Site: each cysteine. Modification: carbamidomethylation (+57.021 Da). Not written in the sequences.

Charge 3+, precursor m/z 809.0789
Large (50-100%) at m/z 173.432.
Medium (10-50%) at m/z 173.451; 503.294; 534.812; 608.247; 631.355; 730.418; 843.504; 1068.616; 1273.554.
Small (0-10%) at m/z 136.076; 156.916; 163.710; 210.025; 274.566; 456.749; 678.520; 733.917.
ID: VYTQAYNSDMLAPQLVQGLASR
Estimated probability: 0.60
Could also be: none found
Observed mass: 2424.215 Da
Peak annotations: 503.294 -> y5 | 631.355 -> y6 | 730.418 -> y7 | 843.504 -> y8 | 1068.616 -> y10 | 534.812 -> y10++ | 136.076 -> imm(Y)

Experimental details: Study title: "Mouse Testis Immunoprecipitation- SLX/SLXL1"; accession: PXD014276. The specimen is from Mus musculus. Testis lysate IP with SLX/SLXL1 antibody on protein A Dynabeads, on-bead trypsin digestion, C18 desalting, nano LC (C18 50 cm, 180 min gradient), Orbitrap Fusion, data-dependent CID. The digest was prepared with trypsin. Fragmentation type: HCD.